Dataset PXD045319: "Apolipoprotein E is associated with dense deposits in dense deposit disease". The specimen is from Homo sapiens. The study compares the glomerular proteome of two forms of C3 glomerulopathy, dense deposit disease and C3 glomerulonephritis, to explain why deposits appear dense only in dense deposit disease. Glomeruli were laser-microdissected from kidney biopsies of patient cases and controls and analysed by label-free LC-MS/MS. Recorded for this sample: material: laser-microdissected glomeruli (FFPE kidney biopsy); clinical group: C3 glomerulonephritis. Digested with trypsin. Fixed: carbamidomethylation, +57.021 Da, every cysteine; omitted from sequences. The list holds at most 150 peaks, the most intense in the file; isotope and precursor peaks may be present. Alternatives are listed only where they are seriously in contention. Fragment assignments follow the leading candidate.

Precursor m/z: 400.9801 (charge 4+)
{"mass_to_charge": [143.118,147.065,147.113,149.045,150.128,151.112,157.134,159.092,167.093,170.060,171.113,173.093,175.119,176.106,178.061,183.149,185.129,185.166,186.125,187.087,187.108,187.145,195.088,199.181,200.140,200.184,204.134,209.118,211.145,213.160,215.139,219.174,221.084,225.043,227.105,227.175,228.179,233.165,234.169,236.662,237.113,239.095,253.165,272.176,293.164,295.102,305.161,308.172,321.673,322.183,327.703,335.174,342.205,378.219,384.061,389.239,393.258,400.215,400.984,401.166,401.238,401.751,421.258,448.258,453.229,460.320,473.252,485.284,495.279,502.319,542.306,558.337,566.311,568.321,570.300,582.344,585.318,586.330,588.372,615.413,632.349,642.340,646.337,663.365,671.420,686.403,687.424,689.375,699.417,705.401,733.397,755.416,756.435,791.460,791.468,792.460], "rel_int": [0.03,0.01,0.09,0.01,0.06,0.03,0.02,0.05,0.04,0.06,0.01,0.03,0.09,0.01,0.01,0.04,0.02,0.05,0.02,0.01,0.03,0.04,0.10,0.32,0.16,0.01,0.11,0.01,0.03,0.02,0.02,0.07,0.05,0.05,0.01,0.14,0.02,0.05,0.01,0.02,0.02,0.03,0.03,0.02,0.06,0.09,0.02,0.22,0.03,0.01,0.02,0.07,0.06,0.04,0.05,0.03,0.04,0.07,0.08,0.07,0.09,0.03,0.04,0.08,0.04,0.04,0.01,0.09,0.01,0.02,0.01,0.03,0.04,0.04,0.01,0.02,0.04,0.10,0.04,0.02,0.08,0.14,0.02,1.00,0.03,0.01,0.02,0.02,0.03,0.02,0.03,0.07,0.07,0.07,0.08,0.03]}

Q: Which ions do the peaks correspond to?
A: 147.113: y1 +K; 204.134: y2 +G; 335.174: y3 +M; 448.258: y4 +L; 585.318: y5 +H; 293.164: y5++; 642.340: y6 +G; 321.673: y6++; 755.416: y7 +L; 378.219: y7++; 485.284: y9++ +TL; 542.306: y10++ +N; 632.349: b5; 733.397: b6 +T; 186.125: y2-H2O; 187.108: y2-NH3; 308.172: b5-NH3++; 568.321: b10-H2O++; 233.165: a2; 705.401: a6; 421.258: internal LLGH; 234.169: a2 isotope

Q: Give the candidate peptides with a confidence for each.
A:
  FLRTNTLLGHLMGK | 99%

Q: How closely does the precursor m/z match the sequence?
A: Calculation gives m/z 400.9803, hence an error of -0.4 ppm.

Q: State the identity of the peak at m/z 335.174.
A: The signal at m/z 335.174 is annotated y3: the last 3 residues (MGK), charge 1+.

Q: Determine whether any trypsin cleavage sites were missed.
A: 1, namely after R3.